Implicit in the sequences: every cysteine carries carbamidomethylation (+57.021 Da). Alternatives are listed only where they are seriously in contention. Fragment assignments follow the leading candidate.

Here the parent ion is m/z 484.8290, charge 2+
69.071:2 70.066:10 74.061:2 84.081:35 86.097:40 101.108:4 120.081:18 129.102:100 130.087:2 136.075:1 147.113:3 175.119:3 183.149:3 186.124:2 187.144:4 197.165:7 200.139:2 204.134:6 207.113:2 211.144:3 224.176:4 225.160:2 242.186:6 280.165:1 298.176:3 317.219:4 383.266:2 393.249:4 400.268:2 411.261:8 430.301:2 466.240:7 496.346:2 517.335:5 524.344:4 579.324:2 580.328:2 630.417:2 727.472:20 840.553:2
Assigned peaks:
- 147.113: y1
- 204.134: y2
- 317.219: y3
- 430.301: y4
- 517.335: y5
- 630.417: y6
- 727.472: y7
- 840.553: y8
- 242.186: b2
- 383.266: b7²⁺
- 129.102: y1-H2O
- 130.087: y1-NH3
- 186.124: y2-H2O
- 224.176: b2-H2O
- 225.160: b2-NH3
- 101.108: a1
- 280.165: internal PLS-H2O
- 298.176: internal PLS
- 411.261: internal LPLS
- 524.344: internal PLSLI
- 70.066: imm(P)
- 84.081: imm(K-NH3)
- 86.097: imm(L/I)
Proposed sequence: KLPLSLIGK [99%]
Formula: C46H85N11O11; Bond coverage: 8 of 8; Observed mass: 967.643 Da; Order not fixed by the main ion series: none

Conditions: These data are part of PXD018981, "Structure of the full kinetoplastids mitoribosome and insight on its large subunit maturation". Species listed for the study: Leishmania tarentolae and Trypanosoma cruzi cruzi. Enzyme: trypsin. Run on Q Exactive.